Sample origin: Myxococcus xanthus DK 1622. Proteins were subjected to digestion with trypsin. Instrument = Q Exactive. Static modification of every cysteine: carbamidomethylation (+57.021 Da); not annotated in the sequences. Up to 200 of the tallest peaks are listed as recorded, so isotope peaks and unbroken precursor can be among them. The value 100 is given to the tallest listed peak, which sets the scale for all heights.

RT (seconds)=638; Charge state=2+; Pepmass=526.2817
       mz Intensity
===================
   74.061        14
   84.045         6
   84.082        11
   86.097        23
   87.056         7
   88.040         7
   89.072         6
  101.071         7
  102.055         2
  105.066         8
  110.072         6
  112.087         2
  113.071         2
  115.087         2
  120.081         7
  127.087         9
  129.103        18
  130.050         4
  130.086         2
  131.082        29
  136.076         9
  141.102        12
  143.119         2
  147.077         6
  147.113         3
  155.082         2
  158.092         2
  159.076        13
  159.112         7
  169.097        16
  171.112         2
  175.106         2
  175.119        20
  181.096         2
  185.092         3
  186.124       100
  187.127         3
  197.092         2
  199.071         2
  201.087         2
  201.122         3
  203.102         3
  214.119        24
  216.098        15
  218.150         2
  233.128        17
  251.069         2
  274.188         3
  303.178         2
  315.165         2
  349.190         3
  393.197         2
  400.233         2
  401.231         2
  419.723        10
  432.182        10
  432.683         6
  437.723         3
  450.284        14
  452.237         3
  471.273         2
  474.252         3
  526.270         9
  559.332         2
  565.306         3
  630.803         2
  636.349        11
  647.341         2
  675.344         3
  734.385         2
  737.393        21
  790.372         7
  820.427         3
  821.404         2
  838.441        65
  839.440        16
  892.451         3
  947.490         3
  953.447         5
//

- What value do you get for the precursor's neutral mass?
  That works out to 1050.549 Da: (m/z − 1.00728) × 2.

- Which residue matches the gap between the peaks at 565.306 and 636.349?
  The match is alanine (A): gap 71.043, residue mass 71.037.

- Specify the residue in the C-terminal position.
  R, that is, arginine.

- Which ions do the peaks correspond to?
  y1 175.12, y3 450.28, y4 565.31, y5 636.35, y6 737.39, y7 838.44, y7++ 419.72, b2 214.12, b3 315.17, y1-NH3 158.09, y7-H2O 820.43, y7-NH3 821.40, b2-NH3 197.09, a1 87.06, a2 186.12, int TT-CO 175.11, int TT-H2O 185.09, int VT 201.12, int TT 203.10, T immonium 74.06, K-NH3 immonium 84.08, D immonium 88.04, R-NH3 immonium 112.09, F immonium 120.08, a2 13C 187.13, y7 13C 839.44

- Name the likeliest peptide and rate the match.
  {"NVTTADFKR": "high, 99%"}
Apparently also in the isolation window: SAGTSGQLMAK, charge 2, m/z 525.77; its peaks: y1 147.11, b2 159.08, b3 216.10, y2 218.15, y3 349.19, y7 734.39, y9 892.45